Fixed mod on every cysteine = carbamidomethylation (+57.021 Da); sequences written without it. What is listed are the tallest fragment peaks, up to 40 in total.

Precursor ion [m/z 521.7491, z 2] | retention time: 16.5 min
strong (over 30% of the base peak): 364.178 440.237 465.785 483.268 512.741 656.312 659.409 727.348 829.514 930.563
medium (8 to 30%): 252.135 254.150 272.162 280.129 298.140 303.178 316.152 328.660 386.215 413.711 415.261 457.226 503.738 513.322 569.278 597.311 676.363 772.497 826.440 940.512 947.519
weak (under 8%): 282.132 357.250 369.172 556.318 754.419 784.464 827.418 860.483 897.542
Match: ESVASEHGAR
Probability correct: 0.99
Elemental formula: C41H67N15O17
Monoisotopic mass: 1041.4839 Da
Cleavages seen: 7 of 9
Protein's organism: Myxococcus xanthus
Precursor neutral mass: 1041.484 Da
Cleavage: one end was not made by the enzyme
Order not fixed by the main ion series: G8-R10
Assignments: b3-H2O = 298.14; y3 = 303.18; b3 = 316.15; y6^2 = 328.66; y7^2 = 364.18; y8^2 = 413.71; y4 = 440.24; y9^2 = 457.23; p-H2O^2 = 512.74; y5 = 569.28; y6 = 656.31; y7 = 727.35

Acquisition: The material is from Myxococcus xanthus DK 1622. Conditions of this sample: strain: DK1622 background; material: cells. Digestion: trypsin. Measured on Orbitrap Exploris 480 (HCD).